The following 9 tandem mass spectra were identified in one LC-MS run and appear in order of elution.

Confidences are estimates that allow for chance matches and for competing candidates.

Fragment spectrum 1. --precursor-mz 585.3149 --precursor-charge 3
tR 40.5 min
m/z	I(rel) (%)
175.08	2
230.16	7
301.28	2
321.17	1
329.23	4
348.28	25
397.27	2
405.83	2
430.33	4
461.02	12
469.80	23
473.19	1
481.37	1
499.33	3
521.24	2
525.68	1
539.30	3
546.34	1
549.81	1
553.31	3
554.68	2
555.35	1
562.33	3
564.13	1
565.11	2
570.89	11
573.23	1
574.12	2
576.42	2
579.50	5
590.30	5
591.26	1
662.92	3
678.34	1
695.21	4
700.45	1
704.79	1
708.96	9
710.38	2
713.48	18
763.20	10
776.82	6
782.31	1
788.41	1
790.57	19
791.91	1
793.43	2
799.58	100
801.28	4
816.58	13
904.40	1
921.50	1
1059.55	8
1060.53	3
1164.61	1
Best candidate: [+229.1629]-VTC[+57.0215]PEQDK[+229.1629]YR [0.99]
Formula: C70[13C]8H126N18[15N]2O23S; Intensity explained: 47%; Protein's organism: Homo sapiens
Peak labels: y3(2+) 348.28, y5(2+) 469.80, b9(2+) 790.57, y9(2+) 713.48, b5 816.58, y5-H2O(2+) 461.02, b8(2+) 708.96, b7 1059.55, b3 590.30, precursor-H2O(3+) 579.50, b2 430.33, b1 329.23, y8(2+) 662.92, a3 562.33, b7+i 1060.53, a1 301.28, y4(2+) 405.83, b7-H2O(2+) 521.24, y4-NH3 793.43, b3+i 591.26, y7 1164.61

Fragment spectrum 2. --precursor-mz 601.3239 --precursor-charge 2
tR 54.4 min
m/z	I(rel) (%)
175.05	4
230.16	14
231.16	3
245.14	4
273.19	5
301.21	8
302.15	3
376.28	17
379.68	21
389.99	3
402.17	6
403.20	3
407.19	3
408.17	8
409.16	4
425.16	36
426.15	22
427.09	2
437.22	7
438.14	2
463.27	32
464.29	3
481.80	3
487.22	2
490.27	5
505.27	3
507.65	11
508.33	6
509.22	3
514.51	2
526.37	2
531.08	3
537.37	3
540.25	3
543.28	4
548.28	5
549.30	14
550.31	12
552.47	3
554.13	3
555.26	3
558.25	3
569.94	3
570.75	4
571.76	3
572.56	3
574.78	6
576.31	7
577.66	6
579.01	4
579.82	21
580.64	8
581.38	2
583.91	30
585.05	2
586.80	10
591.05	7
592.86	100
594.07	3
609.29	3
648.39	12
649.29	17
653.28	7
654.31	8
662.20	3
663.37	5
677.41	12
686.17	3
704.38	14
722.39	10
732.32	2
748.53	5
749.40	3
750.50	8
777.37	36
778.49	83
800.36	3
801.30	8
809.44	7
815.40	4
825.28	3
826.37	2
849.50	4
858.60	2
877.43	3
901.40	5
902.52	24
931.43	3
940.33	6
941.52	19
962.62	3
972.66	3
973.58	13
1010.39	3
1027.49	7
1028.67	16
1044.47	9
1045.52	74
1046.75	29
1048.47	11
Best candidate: [+229.1629]-ATFVEYSR [0.99]
Formula: C52[13C]4H85N12[15N]O16; Intensity explained: 17%; Protein's organism: Homo sapiens
Peak labels: y3 425.16, b5 777.37, b3 549.30, b4 648.39, y3-NH3 408.17, b1 301.21, b7 1027.49, y5 653.28, b6 940.33, b2 402.17, y7 901.40, a1 273.19, y2-NH3 245.14, y1 175.05, y4 554.13, y6 800.36, y3-H2O 407.19

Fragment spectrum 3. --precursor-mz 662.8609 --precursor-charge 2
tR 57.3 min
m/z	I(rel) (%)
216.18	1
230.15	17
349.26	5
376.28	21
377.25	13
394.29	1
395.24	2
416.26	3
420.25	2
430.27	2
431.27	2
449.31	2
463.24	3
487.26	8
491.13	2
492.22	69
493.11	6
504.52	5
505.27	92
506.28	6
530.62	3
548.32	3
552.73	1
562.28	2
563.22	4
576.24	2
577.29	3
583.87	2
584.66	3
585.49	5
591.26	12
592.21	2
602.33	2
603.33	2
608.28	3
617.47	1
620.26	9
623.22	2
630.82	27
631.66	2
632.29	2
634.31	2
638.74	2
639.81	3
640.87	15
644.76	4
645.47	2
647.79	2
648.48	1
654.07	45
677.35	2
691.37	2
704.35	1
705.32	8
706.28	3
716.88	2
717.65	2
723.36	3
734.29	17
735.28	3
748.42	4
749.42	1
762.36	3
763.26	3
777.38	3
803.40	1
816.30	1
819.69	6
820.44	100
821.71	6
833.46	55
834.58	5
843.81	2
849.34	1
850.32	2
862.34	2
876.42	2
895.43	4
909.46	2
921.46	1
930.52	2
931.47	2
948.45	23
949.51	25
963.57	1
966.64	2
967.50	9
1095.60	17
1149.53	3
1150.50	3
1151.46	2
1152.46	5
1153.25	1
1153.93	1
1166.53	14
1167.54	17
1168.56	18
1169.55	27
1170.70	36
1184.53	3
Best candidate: [+229.1629]-FDVNDEK[+229.1629] [0.99]
Formula: C53[13C]8H95N11[15N]2O19; Intensity explained: 60%; Protein's organism: Homo sapiens
Peak labels: b5 820.44, y2 505.27, b2 492.22, y5 833.46, precursor-H2O(2+) 654.07, b6 949.51, y6 948.45, y1 376.28, y4 734.29, b1 377.25, b3 591.26, y3 620.26, y2-H2O 487.26, b4 705.32, b2+i 493.11, y2+i 506.28, a1 349.26, y5+i 834.58, a3 563.22, y4+i 735.28, b4+i 706.28, y3-H2O 602.33, y6-H2O 930.52, b3+i 592.21

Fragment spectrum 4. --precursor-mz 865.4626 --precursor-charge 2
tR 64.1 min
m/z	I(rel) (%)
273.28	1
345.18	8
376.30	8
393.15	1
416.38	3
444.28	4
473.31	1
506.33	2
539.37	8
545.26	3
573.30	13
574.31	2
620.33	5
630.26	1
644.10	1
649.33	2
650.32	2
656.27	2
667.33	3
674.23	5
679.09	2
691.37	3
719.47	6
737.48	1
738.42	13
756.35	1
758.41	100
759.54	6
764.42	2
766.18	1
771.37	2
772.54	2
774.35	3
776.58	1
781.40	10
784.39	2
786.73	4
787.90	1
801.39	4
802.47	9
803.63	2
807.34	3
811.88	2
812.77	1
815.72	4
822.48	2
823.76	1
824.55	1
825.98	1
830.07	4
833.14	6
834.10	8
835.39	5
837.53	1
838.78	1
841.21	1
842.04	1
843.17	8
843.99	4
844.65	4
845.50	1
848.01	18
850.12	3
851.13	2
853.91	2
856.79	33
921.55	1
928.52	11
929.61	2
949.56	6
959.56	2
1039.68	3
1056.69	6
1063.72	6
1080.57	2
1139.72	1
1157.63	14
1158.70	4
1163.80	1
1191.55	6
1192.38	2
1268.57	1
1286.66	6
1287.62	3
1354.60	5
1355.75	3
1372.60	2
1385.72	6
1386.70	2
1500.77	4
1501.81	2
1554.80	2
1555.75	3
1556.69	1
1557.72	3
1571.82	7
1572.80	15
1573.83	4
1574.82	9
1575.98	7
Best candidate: [+229.1629]-DVETQFNQYK[+229.1629] [0.99]
Formula: C72[13C]8H122N16[15N]2O24; Intensity explained: 37%; Protein's organism: Homo sapiens
Peak labels: precursor-H2O(2+) 856.79, y7 1157.63, b3 573.30, y5 928.52, y4 781.40, b5 802.47, b1 345.18, y2 539.37, y1 376.30, y8 1286.66, b6 949.56, y9 1385.72, b8 1191.55, y6 1056.69, b9 1354.60, b4 674.23, b2 444.28, y7+i 1158.70, y3 667.33, a2 416.38, a3 545.26, b9+i 1355.75, y8+i 1287.62, b5-H2O 784.39, y3-H2O 649.33, y9+i 1386.70, b5+i 803.63, y5+i 929.61, b8+i 1192.38, b3+i 574.31

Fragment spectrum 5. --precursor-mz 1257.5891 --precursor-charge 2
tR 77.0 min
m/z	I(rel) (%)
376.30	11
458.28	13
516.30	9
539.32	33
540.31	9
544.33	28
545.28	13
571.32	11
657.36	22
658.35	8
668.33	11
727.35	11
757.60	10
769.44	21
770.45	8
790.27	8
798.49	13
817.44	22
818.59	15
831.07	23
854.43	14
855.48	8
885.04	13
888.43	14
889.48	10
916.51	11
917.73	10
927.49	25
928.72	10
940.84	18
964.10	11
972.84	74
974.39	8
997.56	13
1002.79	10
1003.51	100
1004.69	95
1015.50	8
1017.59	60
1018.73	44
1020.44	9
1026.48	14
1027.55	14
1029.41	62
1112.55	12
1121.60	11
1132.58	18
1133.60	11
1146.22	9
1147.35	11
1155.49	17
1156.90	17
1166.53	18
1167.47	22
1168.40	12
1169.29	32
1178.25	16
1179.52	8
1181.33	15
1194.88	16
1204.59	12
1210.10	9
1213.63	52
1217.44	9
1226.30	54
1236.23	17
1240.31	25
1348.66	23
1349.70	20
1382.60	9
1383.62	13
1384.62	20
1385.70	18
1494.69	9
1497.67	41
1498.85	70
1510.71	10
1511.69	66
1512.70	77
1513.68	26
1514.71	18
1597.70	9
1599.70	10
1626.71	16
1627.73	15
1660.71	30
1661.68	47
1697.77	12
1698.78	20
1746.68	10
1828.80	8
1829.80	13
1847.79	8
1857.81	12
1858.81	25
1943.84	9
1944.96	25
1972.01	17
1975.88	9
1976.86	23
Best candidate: [+229.1629]-GQELC[+57.0215]ADYSEN[+0.9840]TFTEYK[+229.1629] [0.99]
Formula: C104[13C]8H166N22[15N]2O39S; Intensity explained: 39%
Peak labels: b7 1003.51, y10+i 1512.70, y10 1511.69, y6 1017.59, y6+i 1018.73, b11 1497.67, y2 539.32, b3 544.33, y9 1348.66, b5 817.44, b4 657.36, y4 769.44, y9+i 1349.70, b8 1166.53, y7 1132.58, y11 1626.71, b5+i 818.59, y11+i 1627.73, b6 888.43, b3+i 545.28, b14-NH3 1829.80, y12 1697.77, y13 1857.81, y7+i 1133.60, y5 916.51, y3 668.33, y1 376.30, b6+i 889.48, b10 1382.60, y10-NH3 1494.69, b15 1975.88, a3 516.30, y2+i 540.31, y4+i 770.45, b4+i 658.35, b14-H2O 1828.80

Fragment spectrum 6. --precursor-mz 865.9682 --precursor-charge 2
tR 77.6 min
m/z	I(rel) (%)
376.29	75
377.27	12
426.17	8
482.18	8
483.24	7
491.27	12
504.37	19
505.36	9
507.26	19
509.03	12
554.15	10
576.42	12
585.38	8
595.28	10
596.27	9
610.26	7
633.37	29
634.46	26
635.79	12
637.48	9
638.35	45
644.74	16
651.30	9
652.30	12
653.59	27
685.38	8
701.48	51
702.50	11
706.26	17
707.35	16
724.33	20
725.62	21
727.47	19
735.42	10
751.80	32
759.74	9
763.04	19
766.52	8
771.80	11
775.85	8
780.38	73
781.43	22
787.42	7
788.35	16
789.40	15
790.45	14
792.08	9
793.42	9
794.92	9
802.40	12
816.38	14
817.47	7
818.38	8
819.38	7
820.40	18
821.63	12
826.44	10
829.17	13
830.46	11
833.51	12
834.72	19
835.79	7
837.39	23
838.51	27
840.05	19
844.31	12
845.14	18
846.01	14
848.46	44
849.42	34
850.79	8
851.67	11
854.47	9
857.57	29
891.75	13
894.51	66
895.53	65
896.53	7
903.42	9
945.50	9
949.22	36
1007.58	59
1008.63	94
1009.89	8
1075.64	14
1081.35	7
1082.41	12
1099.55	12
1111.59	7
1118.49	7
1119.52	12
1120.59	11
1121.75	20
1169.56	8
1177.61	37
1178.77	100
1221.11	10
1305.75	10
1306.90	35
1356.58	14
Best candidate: GDGPVQGIINFEQK[+229.1629] [0.99]
Formula: C74[13C]4H124N19[15N]O24; Intensity explained: 30%; Protein's organism: Homo sapiens
Peak labels: y1 376.29, y4 780.38, y5 894.51, y6 1007.58, y8 1177.61, y11(2+) 751.80, y3 633.37, y9(2+) 653.59, b9 837.39, y4+i 781.43, b8 724.33, y2 504.37, b9-NH3 820.40, b8-H2O 706.26, y1+i 377.27, y7 1120.59, b6 554.15, y9 1305.75, y2+i 505.36, b5 426.17

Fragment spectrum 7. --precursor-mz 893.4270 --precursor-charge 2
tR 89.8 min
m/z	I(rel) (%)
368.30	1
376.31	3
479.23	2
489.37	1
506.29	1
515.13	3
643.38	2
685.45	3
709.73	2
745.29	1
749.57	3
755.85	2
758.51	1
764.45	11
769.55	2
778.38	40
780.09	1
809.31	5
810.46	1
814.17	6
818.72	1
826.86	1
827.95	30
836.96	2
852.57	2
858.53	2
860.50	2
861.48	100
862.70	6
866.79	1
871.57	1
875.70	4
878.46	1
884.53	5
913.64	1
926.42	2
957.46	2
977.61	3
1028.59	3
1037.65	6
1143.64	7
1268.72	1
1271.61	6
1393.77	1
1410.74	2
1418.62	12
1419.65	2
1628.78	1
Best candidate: [+229.1629]-YGFC[+57.0215]EAADQFHVL [0.99]
Formula: C79[13C]4H117N18[15N]O23S; Intensity explained: 37%; Protein's organism: Homo sapiens
Peak labels: b11(2+) 778.38, b12(2+) 827.95, b10 1418.62, b8 1143.64, b9 1271.61, precursor-H2O(2+) 884.53, b7 1028.59, b10+i 1419.65, b6 957.46, y5 643.38, y3 368.30

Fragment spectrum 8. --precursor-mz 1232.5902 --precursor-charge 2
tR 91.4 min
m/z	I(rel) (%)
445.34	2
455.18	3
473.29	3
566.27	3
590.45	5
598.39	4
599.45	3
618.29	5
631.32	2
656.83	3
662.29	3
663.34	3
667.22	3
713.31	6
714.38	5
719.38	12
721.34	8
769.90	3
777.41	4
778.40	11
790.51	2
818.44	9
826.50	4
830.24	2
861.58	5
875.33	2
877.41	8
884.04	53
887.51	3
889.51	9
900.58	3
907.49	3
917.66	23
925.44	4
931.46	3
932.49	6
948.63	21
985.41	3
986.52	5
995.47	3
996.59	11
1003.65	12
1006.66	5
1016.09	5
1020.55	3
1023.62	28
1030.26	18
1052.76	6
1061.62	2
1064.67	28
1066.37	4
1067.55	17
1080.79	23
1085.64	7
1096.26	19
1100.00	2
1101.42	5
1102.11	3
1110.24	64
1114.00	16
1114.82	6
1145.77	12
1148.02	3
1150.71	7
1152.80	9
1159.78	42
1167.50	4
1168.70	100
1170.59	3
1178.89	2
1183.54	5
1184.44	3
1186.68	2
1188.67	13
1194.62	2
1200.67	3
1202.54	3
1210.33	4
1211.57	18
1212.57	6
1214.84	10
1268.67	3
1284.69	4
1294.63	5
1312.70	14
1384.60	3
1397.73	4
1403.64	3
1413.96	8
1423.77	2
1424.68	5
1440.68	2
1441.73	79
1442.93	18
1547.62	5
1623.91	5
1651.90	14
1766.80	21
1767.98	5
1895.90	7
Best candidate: [+229.1629]-RGFEVVYMTEPIDEYC[+57.0215]VQ [0.99]
Formula: C107[13C]4H167N24[15N]O34S2; Intensity explained: 53%; Protein's organism: Homo sapiens
Peak labels: b10 1441.73, b16(2+) 1110.24, b13(2+) 884.04, b17(2+) 1159.78, y8 1023.62, b6 917.66, b7 1080.79, b13 1766.80, b14(2+) 948.63, b10+i 1442.93, b8 1211.57, b15(2+) 1030.26, b12 1651.90, b9 1312.70, b4 719.38, a6 889.51, b5 818.44, b14 1895.90, b8+i 1212.57, a7 1052.76, y12 1547.62, b9-H2O 1294.63, b13+i 1767.98, a12 1623.91, b10-NH3 1424.68, b3 590.45, a9 1284.69, y11 1384.60, b6-NH3 900.58, b10-H2O 1423.77, a5 790.51, b8-NH3 1194.62

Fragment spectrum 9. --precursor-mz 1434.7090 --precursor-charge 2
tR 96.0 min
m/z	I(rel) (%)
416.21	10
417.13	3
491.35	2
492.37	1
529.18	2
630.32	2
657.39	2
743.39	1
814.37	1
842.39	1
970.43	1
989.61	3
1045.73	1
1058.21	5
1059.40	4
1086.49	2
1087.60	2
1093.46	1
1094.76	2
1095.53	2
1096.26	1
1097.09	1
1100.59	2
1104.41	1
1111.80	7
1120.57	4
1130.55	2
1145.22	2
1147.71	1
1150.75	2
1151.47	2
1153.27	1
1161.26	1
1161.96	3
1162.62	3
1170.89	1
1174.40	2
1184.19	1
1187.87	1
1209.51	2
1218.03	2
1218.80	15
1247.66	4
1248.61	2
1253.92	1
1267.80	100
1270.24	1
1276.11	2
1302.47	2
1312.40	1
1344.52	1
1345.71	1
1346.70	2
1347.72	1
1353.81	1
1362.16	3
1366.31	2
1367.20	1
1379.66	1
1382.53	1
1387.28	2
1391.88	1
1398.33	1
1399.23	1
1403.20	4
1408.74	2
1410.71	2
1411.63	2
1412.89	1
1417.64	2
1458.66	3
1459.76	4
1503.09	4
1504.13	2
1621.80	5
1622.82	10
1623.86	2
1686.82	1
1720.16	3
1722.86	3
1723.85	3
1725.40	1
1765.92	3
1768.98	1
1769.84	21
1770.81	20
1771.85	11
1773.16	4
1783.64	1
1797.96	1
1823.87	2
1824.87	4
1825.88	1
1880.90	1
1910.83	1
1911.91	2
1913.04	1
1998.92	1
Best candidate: [+229.1629]-NFPPSQDASGDLYTTSSQLTLPATQ [0.90]
Formula: C122[13C]4H195N30[15N]O45; Intensity explained: 11%
Peak labels: y4 416.21, y12 1247.66, b12 1458.66, b14+i 1723.85, y17-NH3 1765.92, b14 1722.86, y4+i 417.13, y12+i 1248.61, b15 1823.87, y13+i 1411.63, a4 657.39, y13 1410.71

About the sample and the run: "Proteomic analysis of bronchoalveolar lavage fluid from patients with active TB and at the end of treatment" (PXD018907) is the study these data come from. The analysed material came from Homo sapiens. Recorded for this sample: material: bronchoalveolar lavage fluid supernatant; mixed groups: active TB pretreatment and end of treatment in one TMT set; extract: albumin and IgG depleted, C18 StageTip fractionated peptides; fraction: fraction 3. Proteolysis was carried out with trypsin. Spectra were recorded on Orbitrap Fusion Lumos using CID fragmentation. Fragments were measured at unit resolution, so match them within 0.5 m/z.